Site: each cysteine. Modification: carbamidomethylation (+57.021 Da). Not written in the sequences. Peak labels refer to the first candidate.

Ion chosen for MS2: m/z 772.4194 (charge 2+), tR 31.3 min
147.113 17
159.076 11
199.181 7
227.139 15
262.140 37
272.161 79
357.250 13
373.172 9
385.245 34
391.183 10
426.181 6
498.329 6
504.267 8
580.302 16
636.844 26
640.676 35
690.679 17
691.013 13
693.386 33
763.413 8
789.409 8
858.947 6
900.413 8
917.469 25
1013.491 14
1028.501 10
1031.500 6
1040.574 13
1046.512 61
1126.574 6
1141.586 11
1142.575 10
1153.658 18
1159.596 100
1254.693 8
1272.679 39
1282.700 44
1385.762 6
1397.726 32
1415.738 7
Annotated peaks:
* 147.113 = y(1)
* 159.076 = b(2)
* 262.140 = y(2)
* 272.161 = b(3)
* 357.250 = a(4)
* 373.172 = y(3)-H2O
* 385.245 = b(4)
* 391.183 = y(3)
* 498.329 = b(5)
* 504.267 = y(4)
* 580.302 = y(9)²⁺
* 636.844 = y(10)²⁺
* 693.386 = y(11)²⁺
* 763.413 = precursor-H2O²⁺
* 789.409 = y(6)
* 917.469 = y(7)
* 1028.501 = y(8)-H2O
* 1040.574 = b(9)
* 1046.512 = y(8)
* 1141.586 = y(9)-H2O
* 1142.575 = y(9)-NH3
* 1153.658 = b(10)
* 1159.596 = y(9)
* 1272.679 = y(10)
* 1282.700 = b(11)
* 1385.762 = y(11)
* 1397.726 = b(12)
Top candidate: SALIIEQRELEDK
Confidence in the match: 99%
Cleavages seen: 10 of 12 | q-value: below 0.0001 | Order taken from the database: S1-A2, R8-E9

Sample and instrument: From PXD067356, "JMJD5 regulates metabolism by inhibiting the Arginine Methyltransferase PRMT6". The study covers Homo sapiens and Mus musculus. Conditions of this sample: genotype: JMJD5 catalytically dead mutant. Digestion of the proteins employed trypsin. For these measurements the instrument was Orbitrap Fusion Lumos and fragmentation was done by HCD.